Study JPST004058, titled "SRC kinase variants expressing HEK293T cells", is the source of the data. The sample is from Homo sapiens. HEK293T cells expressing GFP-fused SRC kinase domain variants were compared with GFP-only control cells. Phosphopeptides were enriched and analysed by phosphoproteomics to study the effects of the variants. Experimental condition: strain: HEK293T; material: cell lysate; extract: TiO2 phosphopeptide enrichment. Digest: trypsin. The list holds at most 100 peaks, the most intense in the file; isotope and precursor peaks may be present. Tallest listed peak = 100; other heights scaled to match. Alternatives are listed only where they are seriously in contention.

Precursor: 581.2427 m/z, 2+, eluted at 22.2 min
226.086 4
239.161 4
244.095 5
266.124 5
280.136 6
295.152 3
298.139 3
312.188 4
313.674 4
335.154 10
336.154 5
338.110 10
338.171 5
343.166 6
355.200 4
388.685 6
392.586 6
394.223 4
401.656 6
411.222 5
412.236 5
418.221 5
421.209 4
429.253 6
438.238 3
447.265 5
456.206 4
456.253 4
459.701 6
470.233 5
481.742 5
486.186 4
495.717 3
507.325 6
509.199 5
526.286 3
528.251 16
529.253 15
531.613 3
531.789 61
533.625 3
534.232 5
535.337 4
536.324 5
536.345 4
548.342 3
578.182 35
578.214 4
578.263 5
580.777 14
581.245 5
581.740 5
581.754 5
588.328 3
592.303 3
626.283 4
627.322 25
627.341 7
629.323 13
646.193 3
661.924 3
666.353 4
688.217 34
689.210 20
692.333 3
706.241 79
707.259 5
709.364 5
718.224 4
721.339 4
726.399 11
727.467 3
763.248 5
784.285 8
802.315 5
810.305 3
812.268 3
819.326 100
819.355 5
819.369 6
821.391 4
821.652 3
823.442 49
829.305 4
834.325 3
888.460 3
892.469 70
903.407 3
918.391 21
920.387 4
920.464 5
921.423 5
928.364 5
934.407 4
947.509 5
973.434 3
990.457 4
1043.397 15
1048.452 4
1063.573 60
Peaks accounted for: 335.154 is y2 +C[Carbamidomethyl]R, 578.182 is y3 +Y[Phospho], 706.241 is y4 +Q, 819.326 is y5 +L, 918.391 is y6 +V, 459.701 is y6 2+, 244.095 is b2 +EN, 343.166 is b3 +V, 456.253 is b4 +L, 689.210 is y4-NH3, 401.656 is y5-NH3 2+, 226.086 is b2-H2O, 438.238 is b4-H2O, 810.305 is b6-NH3, 581.245 is parent 2+, 336.154 is y2 iso1
Assignment: ENVLQY[Phospho]C[Carbamidomethyl]R, probability 99%
Modified residues: phosphorylation on Y6 and carbamidomethylation on C7
Elemental formula: C45H73N14O18PS
Calculated monoisotopic mass: 1160.4686 Da
Mass error: +2.0 ppm
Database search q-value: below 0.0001
Source protein: Proliferation marker protein Ki-67 (MKI67, P46013)
Observed mass: 1160.471 Da
Order not fixed by the main ion series: E1-N2, C7-R8